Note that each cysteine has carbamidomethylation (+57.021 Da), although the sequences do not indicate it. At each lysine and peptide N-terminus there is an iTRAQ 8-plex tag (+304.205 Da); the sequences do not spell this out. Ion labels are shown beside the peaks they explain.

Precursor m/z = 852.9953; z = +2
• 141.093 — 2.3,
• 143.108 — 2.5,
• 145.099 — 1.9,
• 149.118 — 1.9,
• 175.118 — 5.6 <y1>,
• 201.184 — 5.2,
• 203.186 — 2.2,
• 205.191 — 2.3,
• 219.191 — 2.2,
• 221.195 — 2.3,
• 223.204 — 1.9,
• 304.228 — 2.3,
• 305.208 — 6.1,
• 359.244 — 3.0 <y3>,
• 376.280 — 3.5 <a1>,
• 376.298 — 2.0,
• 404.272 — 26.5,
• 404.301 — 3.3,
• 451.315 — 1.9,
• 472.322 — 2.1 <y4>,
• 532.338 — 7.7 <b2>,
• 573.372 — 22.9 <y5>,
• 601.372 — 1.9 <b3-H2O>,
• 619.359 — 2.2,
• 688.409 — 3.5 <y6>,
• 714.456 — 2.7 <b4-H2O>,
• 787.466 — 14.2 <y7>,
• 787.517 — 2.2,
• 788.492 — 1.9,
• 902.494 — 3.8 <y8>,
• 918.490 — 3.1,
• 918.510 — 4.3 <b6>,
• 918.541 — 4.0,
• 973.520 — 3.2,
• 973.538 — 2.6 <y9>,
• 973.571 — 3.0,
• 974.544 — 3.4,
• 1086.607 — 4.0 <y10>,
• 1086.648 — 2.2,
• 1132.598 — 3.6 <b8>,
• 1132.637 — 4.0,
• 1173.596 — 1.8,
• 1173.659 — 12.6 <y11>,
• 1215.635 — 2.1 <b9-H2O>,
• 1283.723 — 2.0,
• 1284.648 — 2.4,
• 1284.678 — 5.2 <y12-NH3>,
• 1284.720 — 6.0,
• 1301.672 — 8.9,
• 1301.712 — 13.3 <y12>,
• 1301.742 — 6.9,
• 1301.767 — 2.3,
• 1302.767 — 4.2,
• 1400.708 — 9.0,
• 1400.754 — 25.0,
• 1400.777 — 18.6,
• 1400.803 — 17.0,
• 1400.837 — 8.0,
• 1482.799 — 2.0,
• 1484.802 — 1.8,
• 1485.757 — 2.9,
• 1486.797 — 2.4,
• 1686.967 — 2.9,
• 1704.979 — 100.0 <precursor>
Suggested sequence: VQSLADVDTILAR - high
Modifications: only the fixed ones
Molecular formula: C67[13C]7H129N20[15N]O24
Monoisotopic mass: 1703.9725 Da
Error: +2.1 ppm
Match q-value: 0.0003
From protein: Laminin subunit beta 2 (LAMB2, A0ABI8ASV9)
Protein positions: 1566-1578
Species: Felis catus
Residues the ladder does not order: L11-A12

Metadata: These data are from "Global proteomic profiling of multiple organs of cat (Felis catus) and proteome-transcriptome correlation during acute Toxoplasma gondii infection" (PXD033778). In terms of species, the sample is from Felis catus. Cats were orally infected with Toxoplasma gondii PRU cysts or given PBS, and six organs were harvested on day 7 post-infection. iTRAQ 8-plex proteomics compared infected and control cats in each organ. Experimental condition: time: 7 days post-infection. enzyme=trypsin. Instrument | TripleTOF 5600.